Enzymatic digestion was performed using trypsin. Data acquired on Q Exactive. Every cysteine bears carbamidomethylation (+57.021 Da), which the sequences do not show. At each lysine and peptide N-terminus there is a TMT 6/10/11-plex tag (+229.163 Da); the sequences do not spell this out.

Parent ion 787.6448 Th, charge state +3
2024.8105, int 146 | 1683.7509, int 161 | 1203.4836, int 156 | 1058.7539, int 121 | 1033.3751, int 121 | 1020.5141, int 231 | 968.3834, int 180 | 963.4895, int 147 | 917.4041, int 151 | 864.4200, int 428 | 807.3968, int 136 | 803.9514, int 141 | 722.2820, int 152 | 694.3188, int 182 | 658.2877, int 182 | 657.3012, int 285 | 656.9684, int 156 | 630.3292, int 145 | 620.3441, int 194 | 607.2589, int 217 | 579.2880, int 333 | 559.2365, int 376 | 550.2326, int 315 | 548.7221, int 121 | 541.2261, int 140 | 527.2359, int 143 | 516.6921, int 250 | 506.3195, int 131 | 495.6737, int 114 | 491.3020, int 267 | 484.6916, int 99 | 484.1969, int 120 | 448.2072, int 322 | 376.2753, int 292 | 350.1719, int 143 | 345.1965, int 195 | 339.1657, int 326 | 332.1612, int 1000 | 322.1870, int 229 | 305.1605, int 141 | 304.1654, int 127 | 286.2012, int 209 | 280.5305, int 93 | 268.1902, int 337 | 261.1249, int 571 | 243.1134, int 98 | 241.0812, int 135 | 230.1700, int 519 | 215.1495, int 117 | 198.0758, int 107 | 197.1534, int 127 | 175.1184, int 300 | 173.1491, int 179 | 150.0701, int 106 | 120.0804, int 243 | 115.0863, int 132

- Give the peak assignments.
  y1 (175.1184); y2 (322.1870); y4 (579.2880); y5 (694.3188); y6 (807.3968); y7 (864.4200); y8 (963.4895); y9 (1020.5141); b1 (345.1965); b3 (607.2589); b4 (722.2820); y2-NH3 (305.1605); b4-CH4SO (658.2877); imm. F (120.0804); intact tag (230.1700)

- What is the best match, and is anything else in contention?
  DM[Oxidation]DDGS[Phospho]DS[Phospho]LGVGLDQEFR
Estimated confidence: 0.99

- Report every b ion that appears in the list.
  b1, b3 and b4.